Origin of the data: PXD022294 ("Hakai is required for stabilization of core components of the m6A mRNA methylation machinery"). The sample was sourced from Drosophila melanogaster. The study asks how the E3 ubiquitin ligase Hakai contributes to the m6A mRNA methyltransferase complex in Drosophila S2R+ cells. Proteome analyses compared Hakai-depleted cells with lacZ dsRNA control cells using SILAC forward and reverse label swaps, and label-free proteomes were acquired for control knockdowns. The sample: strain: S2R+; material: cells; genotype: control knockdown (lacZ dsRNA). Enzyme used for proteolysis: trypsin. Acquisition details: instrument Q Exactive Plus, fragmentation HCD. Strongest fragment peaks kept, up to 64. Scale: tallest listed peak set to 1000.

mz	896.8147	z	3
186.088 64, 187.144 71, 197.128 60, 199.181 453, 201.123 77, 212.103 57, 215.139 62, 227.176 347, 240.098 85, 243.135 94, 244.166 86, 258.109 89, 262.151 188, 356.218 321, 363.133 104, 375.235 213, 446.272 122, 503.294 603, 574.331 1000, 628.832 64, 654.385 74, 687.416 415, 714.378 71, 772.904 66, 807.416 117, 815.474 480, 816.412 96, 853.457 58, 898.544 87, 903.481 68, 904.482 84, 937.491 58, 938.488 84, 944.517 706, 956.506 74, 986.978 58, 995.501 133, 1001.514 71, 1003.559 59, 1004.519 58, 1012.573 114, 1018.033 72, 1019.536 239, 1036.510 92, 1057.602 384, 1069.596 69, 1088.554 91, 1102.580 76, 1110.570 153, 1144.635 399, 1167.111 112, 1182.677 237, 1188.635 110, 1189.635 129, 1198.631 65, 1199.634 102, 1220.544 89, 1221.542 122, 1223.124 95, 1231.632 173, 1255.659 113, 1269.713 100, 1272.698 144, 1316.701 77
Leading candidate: LIELGQKTEGLSM(+15.99)QSLEQIAGALSR
Assignment confidence: confident, 99%
PTMs: oxidation on M13
Intensity explained: 77%
Measured neutral mass: 2687.422 Da
Annotated peaks:
186.088	internal GQ
199.181	a2
201.123	internal LS
215.139	internal IE-CO
227.176	b2
240.098	internal EQ-H2O
243.135	internal IE
258.109	internal EQ
262.151	y2
356.218	b3
363.133	internal SM(+15.99)Q
375.235	y3
446.272	y4
503.294	y5
574.331	y6
654.385	b6
687.416	y7
772.904	b14++
807.416	b15-H2O++
815.474	y8
937.491	b17++
944.517	y9
1001.514	b18++
1012.573	b9
1018.033	y19++
1057.602	y10
1069.596	b10
1110.570	y21++
1144.635	y11
1167.111	y22++
1182.677	b11
1199.634	y23-CH4SO++
1223.124	y23-NH3++
1231.632	y23++
1255.659	y12-NH3
1269.713	b12
1272.698	y12